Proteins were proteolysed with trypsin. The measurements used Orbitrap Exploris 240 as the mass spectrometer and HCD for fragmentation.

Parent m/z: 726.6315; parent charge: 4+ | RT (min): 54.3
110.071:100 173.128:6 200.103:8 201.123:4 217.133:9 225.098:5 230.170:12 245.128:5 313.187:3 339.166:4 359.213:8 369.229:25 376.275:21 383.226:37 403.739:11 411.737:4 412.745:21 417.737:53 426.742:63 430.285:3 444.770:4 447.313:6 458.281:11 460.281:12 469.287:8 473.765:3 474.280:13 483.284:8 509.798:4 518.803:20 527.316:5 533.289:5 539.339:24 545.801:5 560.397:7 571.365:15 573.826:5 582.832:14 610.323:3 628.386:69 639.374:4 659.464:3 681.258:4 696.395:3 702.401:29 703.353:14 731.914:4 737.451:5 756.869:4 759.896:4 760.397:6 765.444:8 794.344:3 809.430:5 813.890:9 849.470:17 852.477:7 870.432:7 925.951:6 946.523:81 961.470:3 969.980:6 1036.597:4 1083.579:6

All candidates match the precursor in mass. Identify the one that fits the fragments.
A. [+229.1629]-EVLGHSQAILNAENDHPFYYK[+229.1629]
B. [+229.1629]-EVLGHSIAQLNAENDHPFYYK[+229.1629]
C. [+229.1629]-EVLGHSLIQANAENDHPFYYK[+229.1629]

Pick B, [+229.1629]-EVLGHSIAQLNAENDHPFYYK[+229.1629].

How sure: firm
Annotation: Imm-H 110.071; internal-SI-CO 173.128; internal-AQ 200.103; internal-SI 201.123; internal-PF-CO 217.133; internal-HS 225.098; whole tag 230.170; internal-PF 245.128; internal-IAQ 313.187; b1 359.213; y1 376.275; b5^2+ 383.226; b6-H2O^2+ 417.737; b6^2+ 426.742; a2 430.285; b2 458.281; y5^2+ 473.765; b7-H2O^2+ 474.280; b7^2+ 483.284; b8-H2O^2+ 509.798; b8^2+ 518.803; y2 539.339; b3 571.365; b9-H2O^2+ 573.826; b9^2+ 582.832; b4 628.386; b10^2+ 639.374; b11^2+ 696.395; y3 702.401; b12^2+ 731.914; a5 737.451; y10^2+ 756.869; b5 765.444; y11^2+ 813.890; y4 849.470; b6 852.477; y12^2+ 870.432; y13-NH3^2+ 925.951; y5 946.523; y14-NH3^2+ 961.470; y14^2+ 969.980; b8 1036.597; y6 1083.579